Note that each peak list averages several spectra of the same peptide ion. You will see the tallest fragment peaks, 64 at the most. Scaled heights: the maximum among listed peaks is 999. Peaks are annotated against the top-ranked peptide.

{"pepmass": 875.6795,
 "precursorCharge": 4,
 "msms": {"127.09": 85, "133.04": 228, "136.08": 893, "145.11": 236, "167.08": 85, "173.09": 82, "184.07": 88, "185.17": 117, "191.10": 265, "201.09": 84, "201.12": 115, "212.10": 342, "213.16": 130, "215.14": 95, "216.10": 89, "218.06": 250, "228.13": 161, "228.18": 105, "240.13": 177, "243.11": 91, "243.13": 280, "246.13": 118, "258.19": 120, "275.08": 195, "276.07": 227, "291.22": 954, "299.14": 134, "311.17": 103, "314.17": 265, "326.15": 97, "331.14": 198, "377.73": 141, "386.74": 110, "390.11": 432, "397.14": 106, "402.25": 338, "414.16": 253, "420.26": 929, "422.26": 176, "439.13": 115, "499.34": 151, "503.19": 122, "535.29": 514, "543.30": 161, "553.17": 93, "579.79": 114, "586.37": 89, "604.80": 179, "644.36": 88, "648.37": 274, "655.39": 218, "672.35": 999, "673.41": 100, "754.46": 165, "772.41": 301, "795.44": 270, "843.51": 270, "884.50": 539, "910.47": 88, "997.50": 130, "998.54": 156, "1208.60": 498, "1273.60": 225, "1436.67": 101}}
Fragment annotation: {"291.22": "y1", "420.26": "y2", "535.29": "y3", "648.37": "y4", "795.44": "y5", "910.47": "y6", "997.50": "y7", "1208.60": "y9", "604.80": "y9^2", "258.19": "b1", "543.30": "b4", "672.35": "b5", "884.50": "b7", "998.54": "b8", "1273.60": "b10", "1436.67": "b11", "402.25": "y2-H2O", "644.36": "a5", "173.09": "EA-CO internal", "185.17": "VI-CO internal", "201.09": "EA internal", "212.10": "PN internal", "213.16": "VI internal", "215.14": "IE-CO internal", "218.06": "GC[Carbamidomethyl] internal", "228.13": "IN internal", "243.13": "IE internal", "275.08": "NC[Carbamidomethyl] internal", "276.07": "C[Carbamidomethyl]D internal", "299.14": "PNS internal", "314.17": "IEA internal", "331.14": "LGC[Carbamidomethyl] internal", "390.11": "NC[Carbamidomethyl]D internal", "414.16": "PNSD internal", "439.13": "C[Carbamidomethyl]DY internal", "503.19": "INC[Carbamidomethyl]D internal", "553.17": "NC[Carbamidomethyl]DY internal", "133.04": "C(cam) immonium", "136.08": "Y immonium", "145.11": "cleaved tag"}
Candidates, best first: {"[iTRAQ4plex]-LNNGEVINC[Carbamidomethyl]DYVIEALGC[Carbamidomethyl]IPNSDFLDEK[iTRAQ4plex]": "confident"}
Formula: C146[13C]6H239N37[15N]2O51S2
Theoretical neutral mass: 3498.6891 Da
Backbone bonds with an ion: 15 of 27
Residues whose order the peaks leave open: N2-G4, V6-I7, C9-D10, V12-I19, P20-N21

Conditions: The sample was sourced from Plasmodium falciparum. Note that fragmentation was by HCD.